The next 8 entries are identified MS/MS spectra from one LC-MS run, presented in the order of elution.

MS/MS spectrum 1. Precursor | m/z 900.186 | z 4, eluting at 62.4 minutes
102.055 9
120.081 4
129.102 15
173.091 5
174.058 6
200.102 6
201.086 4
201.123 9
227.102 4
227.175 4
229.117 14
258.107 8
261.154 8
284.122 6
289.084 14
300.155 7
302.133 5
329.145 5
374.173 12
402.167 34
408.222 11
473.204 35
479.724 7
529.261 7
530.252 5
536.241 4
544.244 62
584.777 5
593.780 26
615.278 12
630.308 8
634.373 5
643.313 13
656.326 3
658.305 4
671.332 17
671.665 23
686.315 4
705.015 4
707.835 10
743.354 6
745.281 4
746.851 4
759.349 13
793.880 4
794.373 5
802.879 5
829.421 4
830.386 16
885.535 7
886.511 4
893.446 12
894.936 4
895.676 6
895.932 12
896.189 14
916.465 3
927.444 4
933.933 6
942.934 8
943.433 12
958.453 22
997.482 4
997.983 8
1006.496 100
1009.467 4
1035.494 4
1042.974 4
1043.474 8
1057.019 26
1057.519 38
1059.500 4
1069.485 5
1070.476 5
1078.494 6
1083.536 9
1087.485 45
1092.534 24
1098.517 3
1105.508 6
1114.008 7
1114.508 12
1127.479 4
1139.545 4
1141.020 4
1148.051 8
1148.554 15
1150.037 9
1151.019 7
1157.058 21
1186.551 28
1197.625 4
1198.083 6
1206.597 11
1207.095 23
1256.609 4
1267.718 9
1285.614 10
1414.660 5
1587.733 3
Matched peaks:
261.154 → y2 +NK
408.222 → y3 +F
1267.718 → y11
829.421 → y14(2+) +C(+57.02)TE
893.446 → y16(2+) +GA
1006.496 → y18(2+) +PE
671.332 → y18(3+)
1057.019 → y19(2+) +T
705.015 → y19(3+)
1092.534 → y20(2+) +A
1157.058 → y21(2+) +E
1206.597 → y22(2+) +V
529.261 → b5
630.308 → b6 +T
759.349 → b7 +E
830.386 → b8 +A
958.453 → b9 +Q
479.724 → b9(2+)
1087.485 → b10 +E
544.244 → b10(2+)
1186.551 → b11 +V
593.780 → b11(2+)
1285.614 → b12 +V
643.313 → b12(2+)
1414.660 → b13 +E
707.835 → b13(2+)
743.354 → b14(2+) +A
793.880 → b15(2+) +T
129.102 → y1-H2O
997.482 → y18-H2O(2+)
997.983 → y18-NH3(2+)
1083.536 → y20-H2O(2+)
1148.051 → y21-H2O(2+)
1148.554 → y21-NH3(2+)
1198.083 → y22-NH3(2+)
1069.485 → b10-H2O
584.777 → b11-H2O(2+)
895.676 → prec-H2O(4+)
895.932 → prec-NH3(4+)
173.091 → int(AT)
200.102 → int(AQ)
201.086 → int(AE)
201.123 → int(EV-CO)
227.102 → int(PE)
227.175 → int(LI)
229.117 → int(EV)
258.107 → int(QE)
284.122 → int(PEG)
300.155 → int(VEA)
302.133 → int(EAT)
329.145 → int(EAQ)
102.055 → immonium E
120.081 → immonium F
671.665 → y18(3+)+i
896.189 → prec-NH3(4+)+i
1057.519 → y19(2+)+i
1207.095 → y22(2+)+i
ID: KAEEATEAQEVVEATPEGAC(+57.02)TEPREPPGLIFNK
Confidence in the match: almost certain
Modifications: carbamidomethylation on C20; Calculated mass: 3596.7305 Da; From protein: Surfeit locus protein 6 (SURF6, O75683)

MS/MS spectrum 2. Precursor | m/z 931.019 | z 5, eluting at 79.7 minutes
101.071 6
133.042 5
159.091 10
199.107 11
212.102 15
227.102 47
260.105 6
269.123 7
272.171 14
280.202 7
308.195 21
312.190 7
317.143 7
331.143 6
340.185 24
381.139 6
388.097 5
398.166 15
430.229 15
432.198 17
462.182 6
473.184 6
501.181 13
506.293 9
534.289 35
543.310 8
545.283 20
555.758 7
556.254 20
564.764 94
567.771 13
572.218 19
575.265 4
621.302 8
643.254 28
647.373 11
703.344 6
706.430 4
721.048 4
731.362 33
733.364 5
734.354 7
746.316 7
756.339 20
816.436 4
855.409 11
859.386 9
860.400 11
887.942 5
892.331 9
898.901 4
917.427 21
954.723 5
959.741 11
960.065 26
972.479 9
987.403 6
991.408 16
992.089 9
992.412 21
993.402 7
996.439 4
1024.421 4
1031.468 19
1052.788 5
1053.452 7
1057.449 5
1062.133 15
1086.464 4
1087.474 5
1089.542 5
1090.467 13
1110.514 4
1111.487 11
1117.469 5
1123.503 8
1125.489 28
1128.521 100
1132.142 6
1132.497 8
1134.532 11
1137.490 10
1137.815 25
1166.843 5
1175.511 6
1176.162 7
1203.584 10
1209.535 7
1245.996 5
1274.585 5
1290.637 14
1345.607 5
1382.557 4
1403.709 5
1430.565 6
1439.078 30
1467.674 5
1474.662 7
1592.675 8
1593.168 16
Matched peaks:
272.171 → y2 +PR
432.198 → y3 +C(+57.02)
545.283 → y4 +L
731.362 → y5 +W
860.400 → y6 +E
917.427 → y7 +G
1031.468 → y8 +N
1128.521 → y9 +P
564.764 → y9(2+)
621.302 → y10(2+) +I
734.354 → y12(2+) +PE
887.942 → y15(2+) +PPL
1345.607 → y33(3+)
260.105 → b2 +VC(+57.02)
746.316 → b7
859.386 → b8 +L
972.479 → b9 +L
1132.497 → b10 +C(+57.02)
1439.078 → b24(2+)
959.741 → b24(3+)
992.089 → b25(3+) +P
1024.421 → b26(3+) +P
1592.675 → b27(2+) +L
1062.133 → b27(3+)
1137.490 → b29(3+) +PE
1110.514 → y9-H2O
1111.487 → y9-NH3
555.758 → y9-H2O(2+)
556.254 → y9-NH3(2+)
1430.565 → b24-NH3(2+)
199.107 → int(PE-CO)
212.102 → int(NP)
227.102 → int(PE)
269.123 → int(PNG)
308.195 → int(PPL)
340.185 → int(LPE)
398.166 → int(PNGE)
534.289 → int(PPLPE)
647.373 → int(PPLPEI)
133.042 → immonium C(cam)
159.091 → immonium W
1137.815 → b29(3+)+i
1593.168 → b27(2+)+i
ID: VC(+57.02)KDGGELLC(+57.02)C(+57.02)DTC(+57.02)PSSYHIHC(+57.02)LNPPLPEIPNGEWLC(+57.02)PR
Confidence in the match: almost certain
Modifications: carbamidomethylation on C2, carbamidomethylation on C10, carbamidomethylation on C11, carbamidomethylation on C14, carbamidomethylation on C22 and carbamidomethylation on C37; Calculated mass: 4650.0681 Da; From protein: Chromodomain-helicase-DNA-binding protein 4 (CHD4, Q14839)

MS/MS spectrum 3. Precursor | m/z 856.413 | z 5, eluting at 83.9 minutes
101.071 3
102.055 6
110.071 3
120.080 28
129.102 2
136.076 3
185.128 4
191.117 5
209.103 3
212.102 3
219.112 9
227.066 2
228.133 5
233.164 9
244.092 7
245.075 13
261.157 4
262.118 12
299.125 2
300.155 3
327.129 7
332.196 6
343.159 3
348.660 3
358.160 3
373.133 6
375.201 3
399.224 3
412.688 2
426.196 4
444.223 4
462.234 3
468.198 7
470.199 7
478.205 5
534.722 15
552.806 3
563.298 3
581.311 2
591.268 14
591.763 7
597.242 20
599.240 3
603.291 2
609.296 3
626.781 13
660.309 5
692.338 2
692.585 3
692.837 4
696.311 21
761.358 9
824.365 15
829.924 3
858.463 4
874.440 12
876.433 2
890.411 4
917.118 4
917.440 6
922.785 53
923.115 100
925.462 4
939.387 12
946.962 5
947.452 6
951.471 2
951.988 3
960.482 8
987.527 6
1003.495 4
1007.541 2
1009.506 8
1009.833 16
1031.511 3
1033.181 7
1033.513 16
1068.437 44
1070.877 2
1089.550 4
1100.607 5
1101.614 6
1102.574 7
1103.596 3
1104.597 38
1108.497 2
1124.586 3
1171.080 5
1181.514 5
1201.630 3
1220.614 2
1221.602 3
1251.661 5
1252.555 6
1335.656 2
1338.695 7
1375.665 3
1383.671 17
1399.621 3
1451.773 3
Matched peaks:
261.157 → y3 +GGK
603.291 → y6 +PNM
660.309 → y7 +G
761.358 → y8 +T
874.440 → y9 +I
987.527 → y10 +I
1124.586 → y11 +H
829.924 → y15(2+)
951.471 → y17(2+) +KD
1089.550 → y19(2+) +FE
1171.080 → y20(2+) +Y
1220.614 → y21(2+) +V
1383.671 → y24(2+) +PND
922.785 → y24(3+)
960.482 → y25(3+) +I
1009.506 → y26(3+) +F
1033.181 → y27(3+) +A
1070.877 → y28(3+) +I
209.103 → b2 +HA
468.198 → b4 +C(+57.02)V
597.242 → b5 +E
299.125 → b5(2+)
696.311 → b6 +V
348.660 → b6(2+)
824.365 → b7 +Q
412.688 → b7(2+)
939.387 → b8 +D
470.199 → b8(2+)
1068.437 → b9 +E
534.722 → b9(2+)
1181.514 → b10 +I
591.268 → b10(2+)
1252.555 → b11 +A
626.781 → b11(2+)
1399.621 → b12 +F
129.102 → y1-H2O
692.837 → y13-H2O(2+)
185.128 → int(IA)
191.117 → int(AF-CO)
212.102 → int(PN)
219.112 → int(AF)
227.066 → int(DE-H2O)
228.133 → int(VQ)
244.092 → int(QD)
245.075 → int(DE)
327.129 → int(PND)
332.196 → int(IAF)
343.159 → int(VQD)
358.160 → int(DEI)
373.133 → int(QDE)
426.196 → int(PNDV)
101.071 → immonium Q
102.055 → immonium E
110.071 → immonium H
120.080 → immonium F
136.076 → immonium Y
923.115 → y24(3+)+i
1009.833 → y26(3+)+i
1033.513 → y27(3+)+i
ID: HAC(+57.02)VEVQDEIAFIPNDVYFEKDKQMFHIITGPNMGGK
Confidence in the match: almost certain
Modifications: carbamidomethylation on C3; Calculated mass: 4277.0384 Da; From protein: DNA mismatch repair protein Msh2 (MSH2, P43246)

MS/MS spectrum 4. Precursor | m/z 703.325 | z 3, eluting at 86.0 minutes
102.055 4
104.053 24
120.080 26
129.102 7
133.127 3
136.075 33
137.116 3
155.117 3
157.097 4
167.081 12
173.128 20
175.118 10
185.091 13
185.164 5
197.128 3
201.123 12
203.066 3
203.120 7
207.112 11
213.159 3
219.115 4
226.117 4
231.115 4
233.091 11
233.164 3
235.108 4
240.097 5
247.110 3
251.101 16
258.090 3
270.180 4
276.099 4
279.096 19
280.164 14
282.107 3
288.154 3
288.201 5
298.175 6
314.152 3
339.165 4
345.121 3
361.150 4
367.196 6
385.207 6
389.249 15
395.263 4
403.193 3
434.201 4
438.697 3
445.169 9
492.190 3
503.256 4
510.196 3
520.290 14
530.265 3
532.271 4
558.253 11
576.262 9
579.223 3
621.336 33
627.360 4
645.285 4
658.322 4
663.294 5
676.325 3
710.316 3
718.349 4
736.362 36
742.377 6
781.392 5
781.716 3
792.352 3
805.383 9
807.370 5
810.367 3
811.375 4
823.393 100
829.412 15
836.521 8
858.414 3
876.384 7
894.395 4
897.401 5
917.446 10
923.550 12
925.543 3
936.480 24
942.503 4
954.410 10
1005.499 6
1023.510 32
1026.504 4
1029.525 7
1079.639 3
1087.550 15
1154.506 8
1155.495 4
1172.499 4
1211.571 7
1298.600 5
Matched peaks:
175.118 → y1 +R
288.201 → y2 +L
389.249 → y3 +T
520.290 → y4 +M
621.336 → y5 +T
736.362 → y6 +D
823.393 → y7 +S
936.480 → y8 +L
1023.510 → y9 +S
1211.571 → y11 +GM
1298.600 → y12 +S
279.096 → b2 +YD
576.262 → b5 +PSI
663.294 → b6 +S
810.367 → b7 +F
897.401 → b8 +S
954.410 → b9 +G
1172.499 → b11 +MS
503.256 → y4-NH3
718.349 → y6-H2O
805.383 → y7-H2O
403.193 → y7-H2O(2+)
1005.499 → y9-H2O
445.169 → b4-H2O
558.253 → b5-H2O
645.285 → b6-H2O
792.352 → b7-H2O
251.101 → a2
157.097 → int(PS-CO)
167.081 → int(PS-H2O)
173.128 → int(SI-CO)
185.091 → int(PS)
201.123 → int(SI)
203.066 → int(SD)
207.112 → int(SF-CO)
235.108 → int(SF)
258.090 → int(SGM-H2O)
276.099 → int(SGM)
280.164 → int(PSI-H2O)
288.154 → int(SIS)
298.175 → int(PSI)
385.207 → int(PSIS)
532.271 → int(PSISF)
104.053 → immonium M
120.080 → immonium F
136.075 → immonium Y
811.375 → b7+i
ID: YDPSISFSGMSLSDTMTLR
Confidence in the match: almost certain
Modifications: none; Calculated mass: 2106.9602 Da; From protein: Beta/gamma crystallin domain-containing protein 1 (CRYBG1, Q9Y4K1)

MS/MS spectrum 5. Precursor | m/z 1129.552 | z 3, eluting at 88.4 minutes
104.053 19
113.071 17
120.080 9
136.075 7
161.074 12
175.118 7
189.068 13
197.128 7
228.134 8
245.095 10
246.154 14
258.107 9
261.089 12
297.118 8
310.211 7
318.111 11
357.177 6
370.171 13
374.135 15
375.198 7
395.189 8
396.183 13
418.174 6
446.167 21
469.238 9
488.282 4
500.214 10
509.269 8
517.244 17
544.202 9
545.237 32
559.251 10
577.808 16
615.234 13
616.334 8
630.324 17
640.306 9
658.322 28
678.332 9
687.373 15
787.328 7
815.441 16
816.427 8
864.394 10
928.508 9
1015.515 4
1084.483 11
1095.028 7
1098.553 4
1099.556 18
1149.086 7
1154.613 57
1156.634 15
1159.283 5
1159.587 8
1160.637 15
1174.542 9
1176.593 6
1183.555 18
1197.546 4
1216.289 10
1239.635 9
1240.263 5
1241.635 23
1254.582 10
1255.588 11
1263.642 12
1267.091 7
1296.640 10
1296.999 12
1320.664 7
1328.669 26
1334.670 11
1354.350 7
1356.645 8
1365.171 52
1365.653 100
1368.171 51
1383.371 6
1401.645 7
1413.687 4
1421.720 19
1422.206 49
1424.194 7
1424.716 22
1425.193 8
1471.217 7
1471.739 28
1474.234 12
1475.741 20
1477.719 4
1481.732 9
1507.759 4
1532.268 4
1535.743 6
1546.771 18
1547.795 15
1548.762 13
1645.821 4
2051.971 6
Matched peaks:
175.118 → y1 +R
246.154 → y2 +A
375.198 → y3 +E
488.282 → y4 +I
616.334 → y5 +Q
687.373 → y6 +A
815.441 → y7 +Q
928.508 → y8 +L
1154.613 → y10 +PE
577.808 → y10(2+)
1241.635 → y11 +S
1328.669 → y12 +S
1475.741 → y13 +F
1546.771 → y14 +A
1645.821 → y15 +V
2051.971 → y19
1095.028 → y20(2+) +H
1267.091 → y23(2+) +WSA
1365.171 → y25(2+) +PV
1421.720 → y26(2+) +L
1471.217 → y27(2+) +V
189.068 → b2 +GM
318.111 → b3 +E
446.167 → b5 +GA
545.237 → b6 +V
658.322 → b7 +L
1356.645 → y25-NH3(2+)
640.306 → b7-H2O
161.074 → a2
418.174 → a5
517.244 → a6
630.324 → a7
228.134 → int(GAV)
258.107 → int(EGA)
310.211 → int(VLP)
357.177 → int(EGAV)
678.332 → int(PVWSAH)
104.053 → immonium M
120.080 → immonium F
136.075 → immonium Y
ID: GMEGAVLPVWSAHGEGYVAFSSPELQAQIEAR
Confidence in the match: almost certain
Modifications: none; Calculated mass: 3385.6401 Da; From protein: Phosphoribosylformylglycinamidine synthase (PFAS, O15067)

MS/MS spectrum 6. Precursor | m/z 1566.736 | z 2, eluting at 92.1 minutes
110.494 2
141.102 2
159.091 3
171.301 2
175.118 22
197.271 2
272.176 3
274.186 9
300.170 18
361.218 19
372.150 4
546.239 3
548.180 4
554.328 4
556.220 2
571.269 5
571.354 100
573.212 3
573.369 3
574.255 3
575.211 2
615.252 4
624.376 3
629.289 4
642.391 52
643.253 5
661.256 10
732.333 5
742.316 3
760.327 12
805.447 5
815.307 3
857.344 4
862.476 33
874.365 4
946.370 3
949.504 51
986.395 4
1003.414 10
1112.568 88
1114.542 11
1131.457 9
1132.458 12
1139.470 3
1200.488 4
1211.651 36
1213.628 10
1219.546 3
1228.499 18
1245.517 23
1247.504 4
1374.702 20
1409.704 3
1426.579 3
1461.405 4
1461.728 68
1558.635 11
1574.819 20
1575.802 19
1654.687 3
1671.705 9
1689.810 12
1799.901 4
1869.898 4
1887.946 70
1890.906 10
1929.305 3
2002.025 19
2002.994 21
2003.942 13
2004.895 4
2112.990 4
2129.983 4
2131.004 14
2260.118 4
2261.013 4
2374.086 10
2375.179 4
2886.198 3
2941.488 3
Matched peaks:
175.118 → y1 +R
274.186 → y2 +V
361.218 → y3 +S
571.354 → y5 +PL
642.391 → y6 +A
805.447 → y7 +Y
862.476 → y8 +G
949.504 → y9 +S
1112.568 → y10 +Y
1211.651 → y11 +V
1374.702 → y12 +Y
1461.728 → y13 +S
1574.819 → y14 +I
1887.946 → y17 +PTD
300.170 → b2 +LW
546.239 → b4 +MD
661.256 → b5 +D
760.327 → b6 +V
874.365 → b7 +N
1003.414 → b8 +E
1131.457 → b9 +Q
1245.517 → b10 +N
1558.635 → b13 +PTD
1671.705 → b14 +I
554.328 → y5-NH3
624.376 → y6-H2O
2112.990 → y19-NH3
643.253 → b5-H2O
742.316 → b6-H2O
857.344 → b7-NH3
986.395 → b8-NH3
1228.499 → b10-NH3
1426.579 → b12-NH3
1654.687 → b14-NH3
272.176 → a2
732.333 → a6
372.150 → int(NEQ)
548.180 → int(WMDD)
159.091 → immonium W
1132.458 → b9+i
ID: LWMDDVNEQNPTDISYVYSGYAPLSVR
Confidence in the match: almost certain
Modifications: none; Calculated mass: 3131.4546 Da; From protein: Vacuolar protein sorting-associated protein 33A (VPS33A, Q96AX1)

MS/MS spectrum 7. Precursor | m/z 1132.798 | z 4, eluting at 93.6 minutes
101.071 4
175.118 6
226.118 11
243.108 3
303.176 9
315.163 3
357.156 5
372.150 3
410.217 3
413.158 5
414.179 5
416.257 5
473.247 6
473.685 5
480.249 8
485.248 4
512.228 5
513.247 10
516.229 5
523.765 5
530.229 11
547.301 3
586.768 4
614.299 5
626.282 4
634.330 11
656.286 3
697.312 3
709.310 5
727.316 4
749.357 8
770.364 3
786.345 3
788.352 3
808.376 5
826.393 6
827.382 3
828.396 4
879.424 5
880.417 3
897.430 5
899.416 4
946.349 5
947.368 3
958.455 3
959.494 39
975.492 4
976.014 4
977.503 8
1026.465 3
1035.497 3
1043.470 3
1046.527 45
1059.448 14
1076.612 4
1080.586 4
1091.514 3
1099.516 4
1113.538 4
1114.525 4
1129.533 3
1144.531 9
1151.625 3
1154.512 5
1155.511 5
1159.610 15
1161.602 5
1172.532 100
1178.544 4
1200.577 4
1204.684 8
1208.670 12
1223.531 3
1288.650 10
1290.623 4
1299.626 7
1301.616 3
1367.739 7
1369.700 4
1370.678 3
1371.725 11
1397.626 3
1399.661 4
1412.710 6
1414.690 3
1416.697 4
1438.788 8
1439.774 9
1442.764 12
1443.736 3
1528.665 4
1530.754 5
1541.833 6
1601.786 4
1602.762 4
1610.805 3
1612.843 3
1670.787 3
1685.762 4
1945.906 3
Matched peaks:
175.118 → y1 +R
303.176 → y2 +Q
416.257 → y3 +I
547.301 → y4 +M
634.330 → y5 +S
749.357 → y6 +D
959.494 → y8 +PL
480.249 → y8(2+)
1046.527 → y9 +S
523.765 → y9(2+)
1159.610 → y10 +I
1288.650 → y11 +E
1416.697 → y12 +Q
1530.754 → y13 +N
1601.786 → y14 +A
473.685 → b7(2+)
1059.448 → b8 +L
530.229 → b8(2+)
1172.532 → b9 +I
586.768 → b9(2+)
1397.626 → b11 +PQ
1528.665 → b12 +M
1154.512 → b9-H2O
1155.511 → b9-NH3
626.282 → b10-H2O(2+)
1144.531 → a9
226.118 → int(PQ)
243.108 → int(NQ)
357.156 → int(PQM)
372.150 → int(NQE)
414.179 → int(PQMG)
513.247 → int(PQMGV)
101.071 → immonium Q
ID: ENC(+57.02)REEQLIPQMGVTSSGLNQVLSQQANQEISPLDSMIQR
Confidence in the match: highly likely
Modifications: carbamidomethylation on C3; Calculated mass: 4527.1792 Da; From protein: PH-interacting protein (PHIP, Q8WWQ0)

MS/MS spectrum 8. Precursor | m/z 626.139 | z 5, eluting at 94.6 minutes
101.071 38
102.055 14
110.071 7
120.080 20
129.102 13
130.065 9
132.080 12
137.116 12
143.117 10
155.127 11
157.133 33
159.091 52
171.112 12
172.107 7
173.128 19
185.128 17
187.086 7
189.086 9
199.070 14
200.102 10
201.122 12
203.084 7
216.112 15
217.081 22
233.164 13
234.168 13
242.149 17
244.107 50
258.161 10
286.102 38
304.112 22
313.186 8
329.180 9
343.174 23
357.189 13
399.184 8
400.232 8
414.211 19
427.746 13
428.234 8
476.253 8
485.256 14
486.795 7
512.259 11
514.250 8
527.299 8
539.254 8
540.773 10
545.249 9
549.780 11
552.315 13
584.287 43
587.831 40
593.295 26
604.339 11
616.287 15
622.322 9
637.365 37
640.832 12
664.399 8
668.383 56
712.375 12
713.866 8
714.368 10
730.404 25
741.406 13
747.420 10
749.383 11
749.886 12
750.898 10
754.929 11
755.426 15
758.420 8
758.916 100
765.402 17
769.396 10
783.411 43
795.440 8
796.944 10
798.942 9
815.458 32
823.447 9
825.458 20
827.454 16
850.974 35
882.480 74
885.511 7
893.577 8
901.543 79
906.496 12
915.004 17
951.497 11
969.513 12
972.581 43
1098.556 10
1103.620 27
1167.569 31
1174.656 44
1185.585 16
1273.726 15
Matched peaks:
885.511 → y8
512.259 → b4
712.375 → b6 +LS
783.411 → b7 +A
882.480 → b8 +V
969.513 → b9 +S
485.256 → b9(2+)
1098.556 → b10 +E
549.780 → b10(2+)
1185.585 → b11 +S
593.295 → b11(2+)
713.866 → b13(2+) +IQ
749.383 → b14(2+) +A
129.102 → y1-H2O
357.189 → b3-H2O
765.402 → b7-H2O
951.497 → b9-H2O
476.253 → b9-H2O(2+)
540.773 → b10-H2O(2+)
1167.569 → b11-H2O
584.287 → b11-H2O(2+)
640.832 → b12-H2O(2+)
233.164 → a2
242.149 → int(ALG)
286.102 → int(SES-H2O)
304.112 → int(SES)
313.186 → int(IQA)
329.180 → int(SIQ)
343.174 → int(GWV)
414.211 → int(GWVA)
101.071 → immonium Q
102.055 → immonium E
110.071 → immonium H
120.080 → immonium F
159.091 → immonium W
714.368 → b13(2+)+i
749.886 → b14(2+)+i
ID: LFNHLSAVSESIQALGWVAM(+15.99)APKPGPYVK
Confidence in the match: highly likely
Modifications: oxidation on M20; Calculated mass: 3125.6372 Da; From protein: Adenylyl cyclase-associated protein 1 (CAP1, Q01518)

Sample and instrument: Biological source: Homo sapiens. Sample details: extract: whole proteome; method: triplex SILAC (light/medium/heavy), basic reversed-phase fractionation, Q Exactive; silac mix: light lenalidomide 1 uM, medium lenalidomide 10 uM, heavy DMSO; fraction: 17. Proteolytic enzyme: trypsin. Fragmentation used: HCD.